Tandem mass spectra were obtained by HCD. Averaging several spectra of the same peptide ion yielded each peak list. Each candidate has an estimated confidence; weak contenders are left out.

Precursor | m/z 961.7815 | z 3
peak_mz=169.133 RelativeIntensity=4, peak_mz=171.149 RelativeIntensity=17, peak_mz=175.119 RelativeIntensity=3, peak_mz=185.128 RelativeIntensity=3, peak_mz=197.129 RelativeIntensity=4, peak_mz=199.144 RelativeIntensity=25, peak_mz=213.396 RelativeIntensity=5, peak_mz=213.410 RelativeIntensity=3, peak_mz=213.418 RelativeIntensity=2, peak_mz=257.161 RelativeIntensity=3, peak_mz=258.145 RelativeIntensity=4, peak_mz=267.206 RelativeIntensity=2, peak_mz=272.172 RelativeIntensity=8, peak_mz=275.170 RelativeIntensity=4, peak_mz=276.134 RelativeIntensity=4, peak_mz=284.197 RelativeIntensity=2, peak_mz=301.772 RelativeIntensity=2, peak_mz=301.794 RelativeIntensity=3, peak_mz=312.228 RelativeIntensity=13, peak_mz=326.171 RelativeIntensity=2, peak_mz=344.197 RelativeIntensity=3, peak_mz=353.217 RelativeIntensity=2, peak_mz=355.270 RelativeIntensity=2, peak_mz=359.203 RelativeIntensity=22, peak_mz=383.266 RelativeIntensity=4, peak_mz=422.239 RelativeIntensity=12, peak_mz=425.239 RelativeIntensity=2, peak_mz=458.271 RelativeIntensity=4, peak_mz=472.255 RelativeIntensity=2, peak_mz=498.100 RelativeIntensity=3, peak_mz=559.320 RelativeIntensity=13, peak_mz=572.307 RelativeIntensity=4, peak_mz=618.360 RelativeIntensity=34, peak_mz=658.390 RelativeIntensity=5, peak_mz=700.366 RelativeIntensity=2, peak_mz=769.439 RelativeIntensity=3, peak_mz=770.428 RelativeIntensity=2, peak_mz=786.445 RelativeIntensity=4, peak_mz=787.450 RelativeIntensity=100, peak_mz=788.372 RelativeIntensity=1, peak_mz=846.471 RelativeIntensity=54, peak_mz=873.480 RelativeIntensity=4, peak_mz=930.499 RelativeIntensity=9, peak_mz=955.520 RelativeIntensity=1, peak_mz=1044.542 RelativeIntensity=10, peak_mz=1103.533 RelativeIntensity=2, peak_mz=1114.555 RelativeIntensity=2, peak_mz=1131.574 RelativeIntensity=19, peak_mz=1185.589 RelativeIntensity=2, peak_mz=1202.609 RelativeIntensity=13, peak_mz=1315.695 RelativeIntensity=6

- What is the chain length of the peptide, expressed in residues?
  26 residues in total.

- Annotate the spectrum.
  175.119 y1 +R; 272.172 y2 +P; 359.203 y3 +S; 458.271 y4 +V; 559.320 y5 +T; 658.390 y6 +V; 786.445 y7 +Q; 873.480 y8 +S; 930.499 y9 +G; 1044.542 y10 +N; 1131.574 y11 +S; 1202.609 y12 +A; 1315.695 y13 +L; 1114.555 y11-NH3; 1185.589 y12-NH3; 284.197 int(VLA); 312.228 int(VVL); 383.266 int(VVLA)

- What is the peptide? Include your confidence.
  QGNT[Phospho]HFS[Phospho]PGQRVVLASNGSQVTVSPR (confidence 99%)

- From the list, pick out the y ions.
  y1, y2, y3, y4, y5, y6, y7, y8, y9, y10, y11, y12 and y13.